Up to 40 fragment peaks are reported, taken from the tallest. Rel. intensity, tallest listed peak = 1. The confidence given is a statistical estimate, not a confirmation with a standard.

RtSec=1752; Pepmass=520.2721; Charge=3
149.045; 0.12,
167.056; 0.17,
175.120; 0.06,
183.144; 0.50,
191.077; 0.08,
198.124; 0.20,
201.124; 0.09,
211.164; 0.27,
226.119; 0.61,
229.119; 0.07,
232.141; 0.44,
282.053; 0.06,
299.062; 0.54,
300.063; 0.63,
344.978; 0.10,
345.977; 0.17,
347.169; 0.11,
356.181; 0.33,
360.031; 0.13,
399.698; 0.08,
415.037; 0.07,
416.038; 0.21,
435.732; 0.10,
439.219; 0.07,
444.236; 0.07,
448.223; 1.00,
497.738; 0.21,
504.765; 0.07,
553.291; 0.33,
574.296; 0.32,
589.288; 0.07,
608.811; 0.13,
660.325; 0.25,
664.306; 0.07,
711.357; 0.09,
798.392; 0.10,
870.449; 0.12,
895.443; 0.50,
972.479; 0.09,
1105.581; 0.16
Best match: IDPQPLPSHGAVN(+0.98)GR
Conf.: secure
Could also be: none
Mods: deamidation on N13 | Formula: C67H107N21O22 | Calculated mass: 1557.7900 Da | Error: +2.9 ppm | Share of listed intensity explained: 55% | Backbone bonds with an ion: 10 of 14 | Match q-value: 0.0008 | Neutral mass: 1557.794 Da | Residues the ladder does not order: I1-D2, P3-Q4, G10-V12
Peak labels: 175.120 y1+ | 198.124 int. PQ-CO | 201.124 a2+ | 226.119 int. PQ | 229.119 b2+ | 232.141 y2+ | 347.169 y3+ | 356.181 y7++ | 399.698 y8++ | 439.219 y9-H2O++ | 444.236 y13+++ | 448.223 y9++ | 504.765 y10++ | 553.291 y11++ | 574.296 y6+ | 608.811 y12-NH3++ | 711.357 y7+ | 798.392 y8+ | 895.443 y9+ | 1105.581 y11+

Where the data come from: This one is from Brucella abortus. Recorded for this sample: strain: 104-M; material: cells. Proteins were subjected to digestion with trypsin. Run on Q Exactive.